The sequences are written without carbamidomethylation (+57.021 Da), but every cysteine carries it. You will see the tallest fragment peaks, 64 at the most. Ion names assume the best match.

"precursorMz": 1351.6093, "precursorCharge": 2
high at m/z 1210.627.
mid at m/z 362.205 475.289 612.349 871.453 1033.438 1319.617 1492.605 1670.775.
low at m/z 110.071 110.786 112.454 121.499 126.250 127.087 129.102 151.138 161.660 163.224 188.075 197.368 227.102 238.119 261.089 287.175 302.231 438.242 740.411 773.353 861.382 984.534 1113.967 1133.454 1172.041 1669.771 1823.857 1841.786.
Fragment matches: 362.205 y4, 475.289 y5 +L, 612.349 y6 +H, 740.411 y7 +Q, 871.453 y8 +M, 984.534 y9 +L, 1210.627 y11 +PE, 1669.771 y15, 1172.041 y22++, 261.089 b2 +ME, 861.382 b8, 1033.438 b10 +GD, 1492.605 b14, 129.102 y1-H2O, 287.175 y3-H2O, 1823.857 y17-H2O, 1319.617 p-CH4SO++, 227.102 internal-PE, 110.071 Imm-H, 1670.775 y15 isotope
Rank 1: MEVGPTM[Oxidation]VGDEQSDPELMQHLGASK
Estimated probability: 90%
Theoretical neutral mass: 2701.2034 Da; Cleavages seen: 11 of 24; Residues whose order the peaks leave open: M1-E2, G4-V8, G9-D10, E11-D14, P15-E16, G22-K25

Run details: The biological material was derived from Homo sapiens. Digestion of the proteins employed trypsin. MS2 fragmentation method: HCD.